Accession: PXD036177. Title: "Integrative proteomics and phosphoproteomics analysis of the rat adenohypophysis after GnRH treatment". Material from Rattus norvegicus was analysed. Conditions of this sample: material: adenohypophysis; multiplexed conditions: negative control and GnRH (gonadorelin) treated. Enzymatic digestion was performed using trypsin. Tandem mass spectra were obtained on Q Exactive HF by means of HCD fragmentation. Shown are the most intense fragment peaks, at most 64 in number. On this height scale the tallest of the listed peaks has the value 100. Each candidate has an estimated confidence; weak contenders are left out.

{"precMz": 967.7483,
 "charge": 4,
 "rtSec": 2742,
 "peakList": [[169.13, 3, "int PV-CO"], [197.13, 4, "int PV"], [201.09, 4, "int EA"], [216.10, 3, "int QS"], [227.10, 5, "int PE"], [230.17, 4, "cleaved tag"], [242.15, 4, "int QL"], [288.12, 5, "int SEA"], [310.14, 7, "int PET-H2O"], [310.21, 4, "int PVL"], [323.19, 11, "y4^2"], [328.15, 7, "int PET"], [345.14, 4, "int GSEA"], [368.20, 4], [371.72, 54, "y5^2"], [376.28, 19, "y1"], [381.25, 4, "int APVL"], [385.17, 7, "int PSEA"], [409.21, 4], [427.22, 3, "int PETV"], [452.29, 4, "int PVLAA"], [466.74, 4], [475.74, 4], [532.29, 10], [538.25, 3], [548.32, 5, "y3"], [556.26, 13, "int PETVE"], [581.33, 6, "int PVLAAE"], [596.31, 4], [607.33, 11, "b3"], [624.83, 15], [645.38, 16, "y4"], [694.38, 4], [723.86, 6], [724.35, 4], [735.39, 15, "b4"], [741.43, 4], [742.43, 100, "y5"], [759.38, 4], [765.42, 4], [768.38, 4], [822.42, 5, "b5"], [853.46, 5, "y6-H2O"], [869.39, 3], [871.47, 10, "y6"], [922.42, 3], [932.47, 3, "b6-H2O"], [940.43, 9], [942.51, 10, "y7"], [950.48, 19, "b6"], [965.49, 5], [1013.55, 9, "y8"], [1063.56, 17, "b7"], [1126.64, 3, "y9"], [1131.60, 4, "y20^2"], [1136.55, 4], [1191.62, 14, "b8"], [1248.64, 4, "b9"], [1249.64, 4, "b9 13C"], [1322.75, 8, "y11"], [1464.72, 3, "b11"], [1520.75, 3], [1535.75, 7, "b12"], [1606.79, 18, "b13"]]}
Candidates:
1. [TMT6plex]-DYVQSQLQGSEAAPETVEPSEAPVLAAEPPGDK[TMT6plex] (99%)
Mods: a TMT 6/10/11-plex tag on the N-terminus and a TMT 6/10/11-plex tag on K33
Formula: C163[13C]8H269N39[15N]2O60
Mass error: +4.5 ppm
Share of listed intensity explained: 82%
Bond coverage: 19 of 32
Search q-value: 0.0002
Protein's organism: Rattus norvegicus